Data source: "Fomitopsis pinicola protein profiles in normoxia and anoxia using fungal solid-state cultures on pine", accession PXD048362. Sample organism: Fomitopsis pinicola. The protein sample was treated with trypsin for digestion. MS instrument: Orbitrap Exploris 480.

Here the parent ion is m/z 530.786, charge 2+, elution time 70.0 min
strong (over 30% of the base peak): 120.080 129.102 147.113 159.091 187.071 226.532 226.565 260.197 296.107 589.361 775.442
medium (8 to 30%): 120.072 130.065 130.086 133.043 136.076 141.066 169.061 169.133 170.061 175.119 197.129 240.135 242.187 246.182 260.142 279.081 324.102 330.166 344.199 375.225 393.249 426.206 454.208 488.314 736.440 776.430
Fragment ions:
immonium W: 159.09
y5: 589.36
y1-18: 129.10
y1: 147.11
y6: 775.44
y2: 260.20
b2: 187.07
y4: 488.31
y1-17: 130.09
y3: 375.23
b2-18: 169.06
internal TID: 330.17
b4-18: 454.21
y2-18: 242.19
Plausible peptides:
1. EGVWTIDLK, 0.99
Calculated monoisotopic mass: 1059.5601 Da | Bond coverage: 7 of 8 | Precursor neutral mass: 1059.557 Da